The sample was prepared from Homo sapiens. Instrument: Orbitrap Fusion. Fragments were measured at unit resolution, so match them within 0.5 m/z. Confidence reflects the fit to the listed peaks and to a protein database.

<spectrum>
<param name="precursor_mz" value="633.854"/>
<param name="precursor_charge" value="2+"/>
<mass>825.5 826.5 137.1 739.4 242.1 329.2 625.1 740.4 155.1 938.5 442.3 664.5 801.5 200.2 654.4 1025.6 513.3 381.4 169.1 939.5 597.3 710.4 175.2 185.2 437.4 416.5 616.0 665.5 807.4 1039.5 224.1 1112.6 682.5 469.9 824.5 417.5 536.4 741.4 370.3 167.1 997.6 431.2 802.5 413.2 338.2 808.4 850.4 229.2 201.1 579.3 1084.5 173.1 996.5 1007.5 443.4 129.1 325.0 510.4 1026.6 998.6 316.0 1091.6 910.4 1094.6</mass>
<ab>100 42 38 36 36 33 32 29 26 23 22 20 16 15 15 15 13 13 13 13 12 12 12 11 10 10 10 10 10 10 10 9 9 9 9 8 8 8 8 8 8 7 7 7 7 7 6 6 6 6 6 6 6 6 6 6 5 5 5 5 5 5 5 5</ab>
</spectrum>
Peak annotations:
155.1,y1 +K[Label:13C(6)15N(2)]
242.1,y2 +S
329.2,y3 +S
442.3,y4 +I
510.4,b4
597.3,b5 +S
710.4,b6 +I
825.5,b7 +D
413.2,b7++
938.5,b8 +I
469.9,b8++
1025.6,b9 +S
513.3,b9++
1112.6,b10 +S
137.1,y1-H2O
224.1,y2-H2O
370.3,y7-H2O++
579.3,b5-H2O
807.4,b7-H2O
1007.5,b9-H2O
1094.6,b10-H2O
910.4,a8
997.6,a9
1084.5,a10
625.1,precursor-H2O++
443.4,y4 M+1
826.5,b7 M+1
939.5,b8 M+1
1026.6,b9 M+1
Proposed sequence: R[Label:13C(6)15N(4)]TELSIDISSK[Label:13C(6)15N(2)] - confident, 99%
Modifications: a heavy SILAC label on R1 and a heavy SILAC label on K11 | Formula: C40[13C]12H93N9[15N]6O20 | Matched intensity: 59% | From protein: Septin-9 (SEPTIN9, Q9UHD8) | Residues: 107-117 | Measured neutral mass: 1265.693 Da | Order not fixed by the main ion series: R1-L4